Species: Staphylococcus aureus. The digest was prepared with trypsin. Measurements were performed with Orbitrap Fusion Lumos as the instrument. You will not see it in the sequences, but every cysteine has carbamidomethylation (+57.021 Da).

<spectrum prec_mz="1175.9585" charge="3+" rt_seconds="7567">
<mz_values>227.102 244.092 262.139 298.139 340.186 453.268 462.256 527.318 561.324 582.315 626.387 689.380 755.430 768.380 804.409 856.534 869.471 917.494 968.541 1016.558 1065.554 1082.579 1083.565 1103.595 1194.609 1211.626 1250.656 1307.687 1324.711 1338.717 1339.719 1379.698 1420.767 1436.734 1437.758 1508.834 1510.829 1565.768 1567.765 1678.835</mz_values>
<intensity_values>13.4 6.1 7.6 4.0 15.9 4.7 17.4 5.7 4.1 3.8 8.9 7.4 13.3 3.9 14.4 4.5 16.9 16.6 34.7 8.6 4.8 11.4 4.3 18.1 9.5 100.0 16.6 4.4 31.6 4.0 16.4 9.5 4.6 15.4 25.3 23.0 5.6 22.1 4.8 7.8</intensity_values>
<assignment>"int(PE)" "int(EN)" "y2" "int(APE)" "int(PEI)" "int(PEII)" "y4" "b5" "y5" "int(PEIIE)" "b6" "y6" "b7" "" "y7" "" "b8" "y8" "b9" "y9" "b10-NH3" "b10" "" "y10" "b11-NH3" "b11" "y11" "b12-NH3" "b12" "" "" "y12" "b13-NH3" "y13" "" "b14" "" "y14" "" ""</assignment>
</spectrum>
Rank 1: GVTK(but)AVENVNEIIAPEIIEGEFSVLDQVSIDK (fair, 75%)
Neutral mass: 3524.854 Da